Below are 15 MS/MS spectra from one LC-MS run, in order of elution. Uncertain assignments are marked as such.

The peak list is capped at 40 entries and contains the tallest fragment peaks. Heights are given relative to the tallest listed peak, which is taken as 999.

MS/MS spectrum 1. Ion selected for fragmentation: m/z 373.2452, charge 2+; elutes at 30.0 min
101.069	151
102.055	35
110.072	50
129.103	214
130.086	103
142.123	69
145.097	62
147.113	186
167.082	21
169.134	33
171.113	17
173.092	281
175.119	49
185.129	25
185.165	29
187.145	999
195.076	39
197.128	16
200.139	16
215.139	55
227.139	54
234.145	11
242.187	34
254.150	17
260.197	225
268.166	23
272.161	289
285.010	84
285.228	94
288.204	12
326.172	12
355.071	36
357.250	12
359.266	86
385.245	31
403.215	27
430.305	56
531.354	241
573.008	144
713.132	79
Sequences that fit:
* TITAVLK, probable
Mods: none; Calculated mass: 744.4745 Da; Intensity explained: 72%; Backbone bonds with an ion: 5 of 6; Order not fixed by the main ion series: T1-I2
Fragment ions: a2 = 187.15; int TAV = 272.16; int TA = 173.09; y5 = 531.35; y2 = 260.20; y1-H2O = 129.10; y1 = 147.11; y1-NH3 = 130.09; y3 = 359.27; int TA-CO = 145.10; y4 = 430.31; b2 = 215.14; y2-H2O = 242.19; int ITAV = 385.25; int AV = 171.11; int TAV-H2O = 254.15; b2-H2O = 197.13

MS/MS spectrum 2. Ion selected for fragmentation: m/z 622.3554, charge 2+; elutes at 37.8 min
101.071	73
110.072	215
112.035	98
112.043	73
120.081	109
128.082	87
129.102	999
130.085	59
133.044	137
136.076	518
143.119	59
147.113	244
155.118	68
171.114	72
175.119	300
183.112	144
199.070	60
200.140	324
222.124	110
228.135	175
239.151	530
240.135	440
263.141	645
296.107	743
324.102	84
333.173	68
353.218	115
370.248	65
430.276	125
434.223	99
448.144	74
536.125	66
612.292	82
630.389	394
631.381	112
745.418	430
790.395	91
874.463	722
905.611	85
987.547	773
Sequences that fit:
* QKIEDSIAALR, confident
Mods: none; Calculated mass: 1242.6932 Da; Intensity explained: 41%; Backbone bonds with an ion: 6 of 10; Order not fixed by the main ion series: Q1-K2, S6-I7, A8-L10
Fragment ions: y9 = 987.55; y8 = 874.46; b2-H2O = 239.15; b2-NH3 = 240.14; y7 = 745.42; y6 = 630.39; y1 = 175.12; y4 = 430.28; b3-NH3 = 353.22; a1 = 101.07; b3 = 370.25

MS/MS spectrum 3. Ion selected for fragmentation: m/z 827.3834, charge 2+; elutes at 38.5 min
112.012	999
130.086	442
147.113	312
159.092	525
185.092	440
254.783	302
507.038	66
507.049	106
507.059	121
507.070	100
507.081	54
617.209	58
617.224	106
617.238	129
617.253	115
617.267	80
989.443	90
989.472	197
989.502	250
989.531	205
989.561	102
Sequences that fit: unassigned

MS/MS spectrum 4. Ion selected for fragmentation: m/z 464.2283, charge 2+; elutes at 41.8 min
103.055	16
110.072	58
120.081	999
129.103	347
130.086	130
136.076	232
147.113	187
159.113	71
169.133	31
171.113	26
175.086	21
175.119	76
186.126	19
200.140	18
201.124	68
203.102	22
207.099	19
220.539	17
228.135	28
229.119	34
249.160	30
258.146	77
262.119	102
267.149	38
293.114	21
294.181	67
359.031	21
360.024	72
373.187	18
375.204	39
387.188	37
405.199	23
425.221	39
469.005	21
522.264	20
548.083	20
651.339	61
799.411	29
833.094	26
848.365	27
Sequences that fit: unidentified

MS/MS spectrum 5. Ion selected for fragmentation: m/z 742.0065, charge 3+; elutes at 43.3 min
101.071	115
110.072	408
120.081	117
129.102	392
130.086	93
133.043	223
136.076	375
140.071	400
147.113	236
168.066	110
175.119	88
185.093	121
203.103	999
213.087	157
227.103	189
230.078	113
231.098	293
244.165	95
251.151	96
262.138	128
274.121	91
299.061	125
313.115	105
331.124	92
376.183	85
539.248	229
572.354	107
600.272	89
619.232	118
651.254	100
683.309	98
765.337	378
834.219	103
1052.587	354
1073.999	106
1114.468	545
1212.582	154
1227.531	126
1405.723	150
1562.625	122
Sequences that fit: no confident match

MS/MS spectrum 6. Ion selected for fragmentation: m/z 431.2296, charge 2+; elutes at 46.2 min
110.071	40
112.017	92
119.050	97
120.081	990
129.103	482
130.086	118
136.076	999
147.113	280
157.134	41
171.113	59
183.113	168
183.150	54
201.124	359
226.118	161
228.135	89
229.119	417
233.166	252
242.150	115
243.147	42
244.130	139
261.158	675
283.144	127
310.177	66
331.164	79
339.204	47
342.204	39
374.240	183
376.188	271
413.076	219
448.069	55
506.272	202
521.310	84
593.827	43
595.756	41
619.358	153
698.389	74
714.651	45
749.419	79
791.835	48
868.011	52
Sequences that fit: no peptide assigned

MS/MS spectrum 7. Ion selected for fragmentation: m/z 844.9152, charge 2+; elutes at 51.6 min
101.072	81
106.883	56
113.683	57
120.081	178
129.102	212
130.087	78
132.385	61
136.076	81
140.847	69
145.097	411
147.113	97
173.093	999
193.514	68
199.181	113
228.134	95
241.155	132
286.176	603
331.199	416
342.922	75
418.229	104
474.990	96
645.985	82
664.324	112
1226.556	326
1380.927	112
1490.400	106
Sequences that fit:
* TALLSNVDFM(ox)YSPSK, probable
Mods: oxidation on M10; Calculated mass: 1687.8127 Da; Intensity explained: 66%; Backbone bonds with an ion: 5 of 14; Order not fixed by the main ion series: T1-A2, L4-Y11, P13-S14
Fragment ions: b2 = 173.09; b3 = 286.18; y3 = 331.20; a2 = 145.10; y1-H2O = 129.10; immonium F = 120.08; y4 = 418.23; y1 = 147.11; immonium Y = 136.08; y1-NH3 = 130.09

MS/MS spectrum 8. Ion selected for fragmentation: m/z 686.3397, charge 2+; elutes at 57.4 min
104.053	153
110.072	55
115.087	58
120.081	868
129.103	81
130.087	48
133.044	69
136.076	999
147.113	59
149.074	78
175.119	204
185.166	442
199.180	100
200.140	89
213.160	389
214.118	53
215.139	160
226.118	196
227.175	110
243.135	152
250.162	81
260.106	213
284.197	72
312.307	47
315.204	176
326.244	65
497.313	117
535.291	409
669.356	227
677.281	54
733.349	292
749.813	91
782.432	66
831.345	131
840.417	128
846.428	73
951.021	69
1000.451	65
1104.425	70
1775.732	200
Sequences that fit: unassigned

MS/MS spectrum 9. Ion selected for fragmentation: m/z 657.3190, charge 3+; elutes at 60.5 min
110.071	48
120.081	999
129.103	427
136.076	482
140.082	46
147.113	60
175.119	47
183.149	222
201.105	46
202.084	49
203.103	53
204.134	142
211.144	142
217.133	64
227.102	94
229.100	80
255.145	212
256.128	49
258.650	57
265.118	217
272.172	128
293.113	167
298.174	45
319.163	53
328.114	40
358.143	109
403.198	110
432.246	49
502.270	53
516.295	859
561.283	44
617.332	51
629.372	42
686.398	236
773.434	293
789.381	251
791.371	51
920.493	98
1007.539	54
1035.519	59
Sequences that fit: no reliable match

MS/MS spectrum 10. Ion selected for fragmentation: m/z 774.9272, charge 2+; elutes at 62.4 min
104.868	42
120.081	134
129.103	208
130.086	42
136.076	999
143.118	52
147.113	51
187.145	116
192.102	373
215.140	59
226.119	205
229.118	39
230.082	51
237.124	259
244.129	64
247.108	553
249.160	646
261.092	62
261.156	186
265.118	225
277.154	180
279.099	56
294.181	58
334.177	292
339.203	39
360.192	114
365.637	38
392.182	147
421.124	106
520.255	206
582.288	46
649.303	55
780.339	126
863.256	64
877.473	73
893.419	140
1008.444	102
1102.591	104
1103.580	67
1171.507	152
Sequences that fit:
* YIGLPQIENNIFK, probable
Mods: none; Calculated mass: 1547.8348 Da; Intensity explained: 44%; Backbone bonds with an ion: 6 of 12; Order not fixed by the main ion series: Y1-I2, P5-Q6, I7-I11
Fragment ions: immonium Y = 136.08; a2 = 249.16; b3 = 334.18; y1-H2O = 129.10; b2 = 277.15; immonium F = 120.08; y9 = 1102.59; y7 = 877.47; y2 = 294.18; y1 = 147.11; int PQIEN = 582.29; y1-NH3 = 130.09; int LPQ = 339.20
Looks chimeric with: YTLYDIMEC(cam)VNK [z=2] - y2 = 261.16; b2 = 265.12; y4 = 520.26; y6 = 780.34; y7 = 893.42; y8 = 1008.44; y9 = 1171.51

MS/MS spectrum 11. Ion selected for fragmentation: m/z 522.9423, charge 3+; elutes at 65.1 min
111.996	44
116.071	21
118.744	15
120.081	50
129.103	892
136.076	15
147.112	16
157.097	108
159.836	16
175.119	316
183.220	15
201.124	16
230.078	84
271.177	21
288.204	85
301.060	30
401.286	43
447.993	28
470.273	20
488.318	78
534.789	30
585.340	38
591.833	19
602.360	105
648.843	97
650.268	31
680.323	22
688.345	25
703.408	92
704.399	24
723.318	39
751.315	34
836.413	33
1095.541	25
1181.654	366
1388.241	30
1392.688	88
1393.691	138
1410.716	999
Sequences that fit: unidentified

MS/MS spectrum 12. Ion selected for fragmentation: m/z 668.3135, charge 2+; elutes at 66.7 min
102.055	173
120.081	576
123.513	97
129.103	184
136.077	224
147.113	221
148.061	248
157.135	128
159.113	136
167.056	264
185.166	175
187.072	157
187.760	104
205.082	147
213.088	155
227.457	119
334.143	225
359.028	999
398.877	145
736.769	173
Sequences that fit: unidentified

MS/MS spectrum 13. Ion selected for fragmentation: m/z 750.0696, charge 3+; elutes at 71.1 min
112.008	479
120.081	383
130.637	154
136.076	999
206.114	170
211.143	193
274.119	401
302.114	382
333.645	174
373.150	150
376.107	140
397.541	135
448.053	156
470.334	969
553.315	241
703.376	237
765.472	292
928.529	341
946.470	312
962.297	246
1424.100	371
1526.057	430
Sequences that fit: none found

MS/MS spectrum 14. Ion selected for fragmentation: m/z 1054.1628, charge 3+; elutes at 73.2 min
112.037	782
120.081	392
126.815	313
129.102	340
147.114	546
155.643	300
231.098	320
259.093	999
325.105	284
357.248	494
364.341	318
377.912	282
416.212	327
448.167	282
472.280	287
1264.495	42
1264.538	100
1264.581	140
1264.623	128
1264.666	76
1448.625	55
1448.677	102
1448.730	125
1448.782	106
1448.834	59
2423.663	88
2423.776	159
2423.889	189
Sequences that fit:
* EEIPC(cam)KYDGNEVMFALNC(cam)IYLEDPLK, possible
Fragment ions: b2 = 259.09; y1 = 147.11; y3 = 357.25; immonium F = 120.08; y1-H2O = 129.10; a2 = 231.10; y4 = 472.28; y10 = 1264.62; y12 = 1448.73

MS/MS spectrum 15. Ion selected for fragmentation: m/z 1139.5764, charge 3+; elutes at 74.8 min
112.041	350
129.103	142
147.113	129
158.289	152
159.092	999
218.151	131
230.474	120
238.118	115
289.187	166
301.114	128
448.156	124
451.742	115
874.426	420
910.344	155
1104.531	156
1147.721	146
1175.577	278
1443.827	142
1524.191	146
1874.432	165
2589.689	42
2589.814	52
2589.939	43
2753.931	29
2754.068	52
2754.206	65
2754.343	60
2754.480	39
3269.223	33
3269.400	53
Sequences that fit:
* IAFEDANIKDVDAWLTGPTALAMVGEDANVAAK, possible
Fragment ions: immonium W = 159.09; b8 = 874.43; y12 = 1175.58; y3 = 289.19; y11 = 1104.53; y1-H2O = 129.10; y2 = 218.15; y1 = 147.11; int DAN = 301.11

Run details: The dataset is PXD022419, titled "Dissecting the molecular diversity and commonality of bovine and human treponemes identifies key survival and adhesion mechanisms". The sample: organism: Treponema pedis; material: cell pellet. Digestion: trypsin. Data were collected on Q Exactive.